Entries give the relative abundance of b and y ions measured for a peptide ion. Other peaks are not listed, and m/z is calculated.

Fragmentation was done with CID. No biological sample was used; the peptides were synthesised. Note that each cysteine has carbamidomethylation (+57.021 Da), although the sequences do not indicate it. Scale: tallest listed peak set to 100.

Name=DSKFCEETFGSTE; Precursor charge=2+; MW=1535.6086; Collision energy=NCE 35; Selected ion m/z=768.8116
mz,Rel. Int.,annotation
249.108,15,y2
331.161,5,b3
336.140,4,y3
384.155,3,b6++
393.162,14,y4
448.676,2,b7++
478.230,14,b4
499.200,3,b8++
540.230,54,y5
601.245,12,b10++
638.260,39,b5
641.278,42,y6
644.761,13,b11++
667.782,21,y11++
695.285,100,b12++
711.298,60,y12++
896.345,46,b7
899.363,22,y8
997.393,37,b8
1059.394,15,y9
1144.462,52,b9
1201.483,19,b10
1206.462,17,y10
1288.515,30,b11
1334.557,1,y11
1389.563,5,b12

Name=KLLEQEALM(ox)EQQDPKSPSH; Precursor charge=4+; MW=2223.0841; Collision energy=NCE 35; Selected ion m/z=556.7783
mz,Rel. Int.,annotation
326.674,23,y6++
355.270,5,b3
371.211,4,b6++
384.188,5,y7++
406.729,12,b7++
427.194,3,y4
433.859,18,y11+++
448.217,7,y8++
463.271,12,b8++
471.554,24,y12+++
484.313,6,b4
495.233,12,y13+++
512.246,14,y9++
536.789,15,b9++
538.247,9,y14+++
576.768,47,y10++
580.933,3,y15+++
601.310,8,b10++
612.372,5,b5
623.948,4,y16+++
650.285,100,y11++
652.341,5,y6
661.642,4,y17+++
665.340,3,b11++
699.337,6,y18+++
706.827,33,y12++
729.369,2,b12++
741.414,9,b6
742.346,16,y13++
786.882,13,b13++
806.867,3,y14++
812.451,23,b7
925.535,9,b8
1072.571,1,b9

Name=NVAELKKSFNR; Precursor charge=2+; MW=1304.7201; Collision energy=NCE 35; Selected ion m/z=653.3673
mz,Rel. Int.,annotation
214.119,19,b2
285.156,12,b3
289.162,3,y2
326.182,2,y5++
328.192,2,b6++
390.230,2,y6++
414.198,27,b4
435.756,9,b8++
436.230,12,y3
446.772,18,y7++
509.290,2,b9++
511.293,13,y8++
523.262,94,y4
527.282,22,b5
546.812,100,y9++
596.346,13,y10++
779.452,50,y6
783.472,23,b7
870.504,6,b8
892.536,39,y7
1017.573,7,b9
1021.579,16,y8
1092.616,32,y9
1131.616,13,b10

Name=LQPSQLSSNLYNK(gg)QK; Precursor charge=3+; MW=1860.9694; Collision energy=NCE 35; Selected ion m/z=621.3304
mz,Rel. Int.,annotation
242.150,15,b2
794.416,2,y5
810.921,100,y13++

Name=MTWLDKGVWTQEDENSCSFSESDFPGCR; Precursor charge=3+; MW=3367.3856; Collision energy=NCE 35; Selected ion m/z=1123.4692
mz,Rel. Int.,annotation
392.171,3,y3
416.705,1,b7++
419.175,3,b3
489.224,100,y4
532.259,3,b4
601.251,4,y10++
636.292,47,y5
644.767,2,y11++
647.286,8,b5
673.832,2,b11++
724.782,7,y12++
751.319,15,y6
768.298,4,y13++
775.381,9,b6
795.867,4,b13++
825.320,9,y14++
832.402,6,b7
838.351,47,y7
860.388,4,b14++
889.841,6,y15++
917.409,6,b15++
931.471,59,b8
947.354,11,y16++
960.925,17,b16++
967.394,18,y8
1011.876,19,y17++
1040.941,5,b17++
1054.426,62,y9
1075.905,18,y18++
1084.457,18,b18++
1117.550,1,b9
1157.991,14,b19++
1201.494,35,y10
1218.598,19,b10
1219.468,77,y20++
1266.028,22,b21++
1269.003,4,y21++
1288.526,24,y11
1297.513,15,y22++
1346.656,13,b11
1361.561,5,y23++
1419.074,11,y24++
1440.592,72,b24++
1448.557,15,y12
1475.699,21,b12
1489.118,3,b25++
1517.629,7,b26++
1535.589,14,y13
1568.656,7,y26++
1590.726,4,b13
1619.180,3,y27++
1649.632,5,y14
1719.768,8,b14
1778.674,2,y15
1833.811,4,b15
1893.701,3,y16
1920.843,2,b16

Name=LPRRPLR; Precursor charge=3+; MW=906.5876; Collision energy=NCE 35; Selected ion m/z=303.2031
mz,Rel. Int.,annotation
175.119,29,y1
193.132,8,y3++
211.144,3,b2
262.177,100,b4++
271.182,16,y4++
288.203,11,y2
310.703,5,b5++
349.233,5,y5++
367.245,39,b3
385.256,66,y3
397.759,21,y6++

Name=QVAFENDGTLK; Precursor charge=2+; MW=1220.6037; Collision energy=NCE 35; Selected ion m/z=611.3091
mz,Rel. Int.,annotation
260.197,8,y2
361.245,7,y3
418.266,15,y4
462.227,32,y8++
497.746,100,y9++
533.293,8,y5
547.280,7,y10++
575.282,3,b5
647.336,33,y6
689.325,3,b6
776.378,72,y7
804.352,3,b7
923.447,35,y8
962.421,3,b9
994.484,42,y9
1075.505,3,b10

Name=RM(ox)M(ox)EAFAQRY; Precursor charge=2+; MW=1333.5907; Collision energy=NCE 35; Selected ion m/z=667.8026
mz,Rel. Int.,annotation
304.144,5,b2
338.182,11,y2
399.667,4,b6++
435.186,7,b7++
451.179,7,b3
466.241,7,y3
499.215,3,b8++
516.234,33,y8++
537.278,13,y4
577.266,100,b9++
580.222,39,b4
589.752,17,y9++
651.259,12,b5
684.346,3,y5
755.383,100,y6
798.327,31,b6
869.364,20,b7
884.426,5,y7
997.423,13,b8
1031.462,4,y8
1178.497,9,y9

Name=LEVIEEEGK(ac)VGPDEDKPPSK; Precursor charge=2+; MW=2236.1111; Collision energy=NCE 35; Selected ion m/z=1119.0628
mz,Rel. Int.,annotation
342.202,1,b3
428.250,22,y4
455.286,3,b4
556.345,20,y5
584.329,2,b5
613.319,3,b11++
669.849,2,y12++
671.372,2,y6
698.359,1,y13++
713.372,2,b6
783.880,2,b14++
800.415,16,y7
827.402,5,y15++
841.394,12,b15++
842.414,5,b7
891.923,4,y16++
899.436,2,b8
915.442,3,y8
948.465,7,y17++
953.968,2,b17++
998.000,6,y18++
1012.495,21,y9
1046.010,1,b19++
1062.521,2,y19++
1069.516,100,y10
1168.584,77,y11
1225.631,9,b11
1338.690,5,y12
1395.711,25,y13
1437.711,7,b13
1524.754,5,y14
1566.753,1,b14
1653.797,4,y15
1681.780,4,b15
1782.839,2,y16
1809.875,7,b16
1906.928,1,b17

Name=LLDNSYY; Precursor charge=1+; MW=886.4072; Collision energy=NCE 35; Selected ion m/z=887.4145
mz,Rel. Int.,annotation
342.202,4,b3
345.145,5,y2
432.177,2,y3
456.245,13,b4
543.277,31,b5
546.219,7,y4
661.246,29,y5
706.341,100,b6
774.330,3,y6